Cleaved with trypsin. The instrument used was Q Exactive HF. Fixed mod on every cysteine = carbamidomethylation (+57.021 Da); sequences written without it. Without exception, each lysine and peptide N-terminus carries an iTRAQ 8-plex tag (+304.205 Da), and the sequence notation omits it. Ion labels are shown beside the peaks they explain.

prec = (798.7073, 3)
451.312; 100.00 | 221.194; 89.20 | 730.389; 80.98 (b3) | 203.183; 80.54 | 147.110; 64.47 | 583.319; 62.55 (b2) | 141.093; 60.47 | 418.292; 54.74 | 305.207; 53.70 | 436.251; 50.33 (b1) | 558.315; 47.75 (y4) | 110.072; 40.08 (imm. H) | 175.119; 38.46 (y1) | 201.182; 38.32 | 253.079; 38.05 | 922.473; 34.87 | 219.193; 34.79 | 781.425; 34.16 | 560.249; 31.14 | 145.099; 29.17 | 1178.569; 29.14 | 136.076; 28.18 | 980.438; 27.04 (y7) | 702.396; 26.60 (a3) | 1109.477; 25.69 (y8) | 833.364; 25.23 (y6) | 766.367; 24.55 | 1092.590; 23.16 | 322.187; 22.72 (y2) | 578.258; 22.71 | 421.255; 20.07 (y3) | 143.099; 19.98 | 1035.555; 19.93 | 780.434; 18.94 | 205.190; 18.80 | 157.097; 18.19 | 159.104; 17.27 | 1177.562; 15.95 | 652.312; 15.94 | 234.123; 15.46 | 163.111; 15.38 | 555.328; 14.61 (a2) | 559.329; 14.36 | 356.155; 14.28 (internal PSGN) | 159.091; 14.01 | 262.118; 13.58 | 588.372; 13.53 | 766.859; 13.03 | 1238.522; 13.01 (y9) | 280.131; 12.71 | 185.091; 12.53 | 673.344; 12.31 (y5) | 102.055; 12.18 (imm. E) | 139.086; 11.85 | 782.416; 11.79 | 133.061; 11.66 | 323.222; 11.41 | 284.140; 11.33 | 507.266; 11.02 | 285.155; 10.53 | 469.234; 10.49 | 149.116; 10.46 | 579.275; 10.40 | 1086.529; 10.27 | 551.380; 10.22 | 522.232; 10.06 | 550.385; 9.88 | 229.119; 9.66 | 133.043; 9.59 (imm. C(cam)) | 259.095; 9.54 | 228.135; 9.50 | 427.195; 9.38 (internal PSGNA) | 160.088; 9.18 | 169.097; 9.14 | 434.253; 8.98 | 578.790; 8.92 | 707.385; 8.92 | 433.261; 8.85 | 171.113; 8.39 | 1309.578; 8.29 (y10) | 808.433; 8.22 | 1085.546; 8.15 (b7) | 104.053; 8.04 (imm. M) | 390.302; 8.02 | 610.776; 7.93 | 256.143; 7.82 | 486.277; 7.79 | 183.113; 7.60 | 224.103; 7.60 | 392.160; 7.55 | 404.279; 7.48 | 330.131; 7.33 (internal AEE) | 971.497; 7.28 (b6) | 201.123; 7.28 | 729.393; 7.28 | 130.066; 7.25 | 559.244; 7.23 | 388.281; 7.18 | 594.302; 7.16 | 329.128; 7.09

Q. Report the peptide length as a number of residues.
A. The peptide has 17 residues.

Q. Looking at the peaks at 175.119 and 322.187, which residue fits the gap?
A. The observed gap, 147.068, agrees with the residue mass of phenylalanine (F), 147.068.

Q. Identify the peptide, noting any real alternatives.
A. MFFPSGNAEEFCDHVFR
Confidence in the match: 99%
Also possible: nothing close

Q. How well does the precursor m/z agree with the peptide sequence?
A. By calculation the m/z is 798.7031, which means an error of +5.2 ppm.

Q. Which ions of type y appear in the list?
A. y1, y2, y3, y4, y5, y6, y7, y8, y9 and y10.

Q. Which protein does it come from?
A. Putative neuronal calcium sensor 2 (C7M84_016143, A0A423SNS1), residues 1 to 17.

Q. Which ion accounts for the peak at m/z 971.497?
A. m/z 971.497 is b6: the first 6 residues (MFFPSG), charge 1+.